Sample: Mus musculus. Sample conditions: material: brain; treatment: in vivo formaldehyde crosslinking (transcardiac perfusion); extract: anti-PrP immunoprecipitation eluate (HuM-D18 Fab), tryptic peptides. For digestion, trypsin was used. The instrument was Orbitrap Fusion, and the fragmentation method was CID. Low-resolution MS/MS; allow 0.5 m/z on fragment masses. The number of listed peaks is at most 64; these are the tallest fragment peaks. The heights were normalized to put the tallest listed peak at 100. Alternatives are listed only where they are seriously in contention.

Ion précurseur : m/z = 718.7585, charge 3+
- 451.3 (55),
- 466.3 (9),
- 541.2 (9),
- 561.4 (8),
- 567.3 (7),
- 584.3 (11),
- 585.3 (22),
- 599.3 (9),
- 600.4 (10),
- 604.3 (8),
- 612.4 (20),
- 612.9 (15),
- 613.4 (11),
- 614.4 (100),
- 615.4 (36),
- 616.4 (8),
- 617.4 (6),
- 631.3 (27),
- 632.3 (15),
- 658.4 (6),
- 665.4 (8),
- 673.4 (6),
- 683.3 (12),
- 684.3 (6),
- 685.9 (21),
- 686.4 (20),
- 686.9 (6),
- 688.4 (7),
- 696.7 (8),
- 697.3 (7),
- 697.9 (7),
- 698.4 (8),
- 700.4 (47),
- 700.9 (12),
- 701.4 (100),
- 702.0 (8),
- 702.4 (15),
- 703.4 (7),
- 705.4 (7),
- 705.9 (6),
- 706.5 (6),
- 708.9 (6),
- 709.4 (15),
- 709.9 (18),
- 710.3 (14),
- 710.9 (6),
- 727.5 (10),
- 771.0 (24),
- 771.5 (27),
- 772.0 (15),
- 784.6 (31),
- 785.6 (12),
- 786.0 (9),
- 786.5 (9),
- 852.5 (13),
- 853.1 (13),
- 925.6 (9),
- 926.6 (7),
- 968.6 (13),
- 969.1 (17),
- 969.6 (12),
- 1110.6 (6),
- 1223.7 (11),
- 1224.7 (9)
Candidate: VSALNVLQDLGLFGLYK[iTRAQ8plex] (prob. 99%)
Mods: an iTRAQ 8-plex tag on K17
Molecular formula: C94[13C]7H164N23[15N]O27
Monoisotopic mass: 2153.2403 Da
Share of listed intensity explained: 41%
Bond coverage: 9 of 16
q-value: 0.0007
Protein match: Electrogenic aspartate/glutamate antiporter SLC25A12, mitochondrial (Slc25a12, Q8BH59)
Residues: 466-482
Taxon: Mus musculus
Precursor neutral mass: 2153.254 Da
Order not fixed by the main ion series: V1-V6, D9-G11
What each peak is: 451.3: y1 +K[iTRAQ8plex], 614.4: y2 +Y, 727.5: y3 +L, 784.6: y4 +G, 466.3: y5^2+ +F, 665.4: y9^2+, 786.0: y11^2+ +LQ, 584.3: b6, 697.3: b7 +L, 1110.6: b11, 1223.7: b12 +L, 612.4: b12^2+, 685.9: b13^2+ +F, 771.0: b15^2+ +GL, 852.5: b16^2+ +Y, 709.4: y3-H2O, 567.3: b6-NH3, 705.4: b14-H2O^2+, 615.4: y2 isotope, 785.6: y4 isotope, 1224.7: b12 isotope